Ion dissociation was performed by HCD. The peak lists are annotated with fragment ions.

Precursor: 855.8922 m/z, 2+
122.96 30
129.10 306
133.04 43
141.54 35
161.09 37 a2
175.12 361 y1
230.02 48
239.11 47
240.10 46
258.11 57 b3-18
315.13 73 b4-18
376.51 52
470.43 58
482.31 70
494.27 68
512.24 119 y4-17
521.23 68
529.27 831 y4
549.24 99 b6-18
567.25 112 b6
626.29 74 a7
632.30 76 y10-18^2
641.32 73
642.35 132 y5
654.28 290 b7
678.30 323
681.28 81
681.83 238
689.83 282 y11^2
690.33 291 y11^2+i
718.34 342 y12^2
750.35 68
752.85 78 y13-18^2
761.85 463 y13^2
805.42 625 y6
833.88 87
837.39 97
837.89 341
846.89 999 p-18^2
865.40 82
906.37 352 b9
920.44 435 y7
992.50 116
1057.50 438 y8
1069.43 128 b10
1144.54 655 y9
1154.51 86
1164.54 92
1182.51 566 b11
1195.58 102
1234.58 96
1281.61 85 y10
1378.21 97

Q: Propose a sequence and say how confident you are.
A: STSGPHSHDYLPQER (0.99)

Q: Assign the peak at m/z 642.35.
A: m/z 642.35 = y5; the last 5 residues (LPQER), charge 1+.

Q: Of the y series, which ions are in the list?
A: y1, y4, y5, y6, y7, y8, y9, y10, y11, y12 and y13.

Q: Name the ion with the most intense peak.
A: What appears at m/z 846.89 is p-18^2, namely the whole peptide after loss of water.